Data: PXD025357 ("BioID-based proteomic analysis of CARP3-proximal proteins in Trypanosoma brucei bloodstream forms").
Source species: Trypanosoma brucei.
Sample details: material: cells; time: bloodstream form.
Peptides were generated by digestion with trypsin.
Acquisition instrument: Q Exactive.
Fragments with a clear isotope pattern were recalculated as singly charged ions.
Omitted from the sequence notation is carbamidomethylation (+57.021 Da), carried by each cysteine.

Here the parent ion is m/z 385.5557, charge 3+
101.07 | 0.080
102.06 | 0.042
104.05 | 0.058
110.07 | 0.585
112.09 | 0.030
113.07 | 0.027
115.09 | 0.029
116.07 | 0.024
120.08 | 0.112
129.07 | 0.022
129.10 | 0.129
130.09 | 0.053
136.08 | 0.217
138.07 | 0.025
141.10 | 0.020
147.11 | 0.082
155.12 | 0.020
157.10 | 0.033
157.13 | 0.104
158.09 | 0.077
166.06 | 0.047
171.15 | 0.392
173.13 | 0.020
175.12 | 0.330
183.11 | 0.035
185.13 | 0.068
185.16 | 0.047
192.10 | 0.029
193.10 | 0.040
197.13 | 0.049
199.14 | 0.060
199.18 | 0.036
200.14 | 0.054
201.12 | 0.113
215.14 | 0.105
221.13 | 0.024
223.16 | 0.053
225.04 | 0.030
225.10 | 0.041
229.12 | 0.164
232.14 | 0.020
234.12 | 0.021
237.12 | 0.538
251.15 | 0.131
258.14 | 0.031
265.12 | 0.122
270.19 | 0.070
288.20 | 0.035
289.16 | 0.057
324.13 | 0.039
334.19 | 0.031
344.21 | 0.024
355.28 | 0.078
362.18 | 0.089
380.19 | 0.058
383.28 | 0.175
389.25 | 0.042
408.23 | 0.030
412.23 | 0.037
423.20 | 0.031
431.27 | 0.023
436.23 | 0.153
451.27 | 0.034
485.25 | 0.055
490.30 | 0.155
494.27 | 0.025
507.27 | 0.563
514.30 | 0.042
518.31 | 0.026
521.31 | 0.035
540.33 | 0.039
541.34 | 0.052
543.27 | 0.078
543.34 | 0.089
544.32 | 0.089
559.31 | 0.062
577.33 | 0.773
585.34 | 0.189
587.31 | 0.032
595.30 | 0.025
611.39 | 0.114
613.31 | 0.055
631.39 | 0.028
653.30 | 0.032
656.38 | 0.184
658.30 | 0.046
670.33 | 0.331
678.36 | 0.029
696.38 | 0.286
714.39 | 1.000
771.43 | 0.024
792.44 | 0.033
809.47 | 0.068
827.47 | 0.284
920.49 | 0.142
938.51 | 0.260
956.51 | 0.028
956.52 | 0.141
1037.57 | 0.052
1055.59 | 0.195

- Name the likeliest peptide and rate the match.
  - VVELHSTTLR (almost certain)

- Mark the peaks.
  102.06  immonium E
110.07  immonium H
112.09  immonium R-NH3
158.09  y1-NH3
171.15  a2
175.12  y1
197.13  internal TL-H2O
199.14  b2
201.12  internal VE-CO
215.14  internal TL
223.16  internal LH-CO
225.10  internal HS
229.12  internal VE
251.15  internal LH
270.19  y2-H2O
288.20  y2
362.18  internal ELH-H2O
380.19  internal ELH
389.25  y3
490.30  y4
577.33  y5
696.38  y6-H2O
714.39  y6
809.47  y7-H2O
827.47  y7
938.51  y8-H2O
956.52  y8
1037.57  y9-H2O
1055.59  y9

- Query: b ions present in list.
  b2.

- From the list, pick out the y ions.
  y1, y2, y3, y4, y5, y6, y7, y8 and y9.